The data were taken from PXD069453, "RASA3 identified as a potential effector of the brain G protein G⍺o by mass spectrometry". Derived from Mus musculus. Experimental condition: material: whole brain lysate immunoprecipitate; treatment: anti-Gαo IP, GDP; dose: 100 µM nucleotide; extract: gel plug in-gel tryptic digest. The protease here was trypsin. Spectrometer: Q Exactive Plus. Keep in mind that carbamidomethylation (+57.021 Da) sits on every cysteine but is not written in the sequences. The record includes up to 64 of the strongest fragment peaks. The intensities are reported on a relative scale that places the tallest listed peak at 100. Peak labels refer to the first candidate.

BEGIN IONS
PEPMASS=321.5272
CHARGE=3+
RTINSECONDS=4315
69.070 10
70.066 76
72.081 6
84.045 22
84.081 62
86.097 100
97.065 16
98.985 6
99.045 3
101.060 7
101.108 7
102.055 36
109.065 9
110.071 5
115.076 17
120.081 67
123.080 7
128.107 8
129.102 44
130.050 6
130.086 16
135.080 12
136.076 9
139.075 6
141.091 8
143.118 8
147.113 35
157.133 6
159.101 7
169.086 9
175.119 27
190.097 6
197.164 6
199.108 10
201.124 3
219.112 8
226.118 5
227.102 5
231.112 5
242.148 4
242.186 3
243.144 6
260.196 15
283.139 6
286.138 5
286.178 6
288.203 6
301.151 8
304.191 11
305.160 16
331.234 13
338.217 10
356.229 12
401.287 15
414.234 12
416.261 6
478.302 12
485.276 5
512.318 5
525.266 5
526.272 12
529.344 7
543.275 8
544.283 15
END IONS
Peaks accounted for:
mz,ion
147.113,y1
260.196,y2
331.234,y3
478.302,y4
243.144,b2
356.229,b3
485.276,b4
129.102,y1-H2O
130.086,y1-NH3
242.186,y2-H2O
226.118,b2-NH3
338.217,b3-H2O
101.108,a1
84.045,immonium E-H2O
84.081,immonium K-NH3
86.097,immonium L/I
102.055,immonium E
120.081,immonium F
ID: KNIEFALK
Assignment confidence: 0.99
Lower-ranked matches: none found
Modified residues: none
Monoisotopic mass: 961.5597 Da
Intensity explained: 51%
Bonds covered: 6 of 7
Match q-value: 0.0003
Observed mass: 961.560 Da
Order taken from the database: K1-N2